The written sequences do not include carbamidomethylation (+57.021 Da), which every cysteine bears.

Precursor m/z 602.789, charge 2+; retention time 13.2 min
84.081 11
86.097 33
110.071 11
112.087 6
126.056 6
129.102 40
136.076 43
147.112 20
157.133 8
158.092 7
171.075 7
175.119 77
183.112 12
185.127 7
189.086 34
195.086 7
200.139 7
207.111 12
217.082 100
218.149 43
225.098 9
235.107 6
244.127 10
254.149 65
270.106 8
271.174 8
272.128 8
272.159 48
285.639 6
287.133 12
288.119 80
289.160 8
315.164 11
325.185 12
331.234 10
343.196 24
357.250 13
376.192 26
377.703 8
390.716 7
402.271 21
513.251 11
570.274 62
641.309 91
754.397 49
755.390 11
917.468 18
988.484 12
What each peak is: 217.08 = b2; 641.31 = y7; 288.12 = b3; 175.12 = y1; 570.27 = y6; 754.40 = y8; 136.08 = imm. Y; 189.09 = a2; 86.10 = imm. L/I; 376.19 = y4; 917.47 = y9; 207.11 = AY-CO internal; 988.48 = y10; 513.25 = y5; 110.07 = imm. H; 225.10 = HS internal; 270.11 = b3-H2O; 157.13 = LA-CO internal; 377.70 = y8(2+); 289.16 = y3; 185.13 = LA internal; 158.09 = y1-NH3; 195.09 = GH internal; 285.64 = y6(2+); 112.09 = imm. R-NH3; 235.11 = AY internal
Candidate: SEAYLAGHSGGR
Probability correct: 99%
Share of listed intensity explained: 64%; Residues whose order the peaks leave open: S1-E2

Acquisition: The sample derives from Hyphomicrobium sp. MC8b. Cell pellets lysed in LDS buffer with bead beating; short SDS-PAGE, single gel band in-gel trypsin digestion; nanoLC C18 90-min gradient on Q Exactive HF, Top20 data-dependent HCD, label-free quantification. Sample details: strain: MC8b; material: cells; medium: mineral minimal medium; time: exponential phase; genome: PRJEB40967. Digestion of the proteins employed trypsin. The peptides were measured on Q Exactive HF.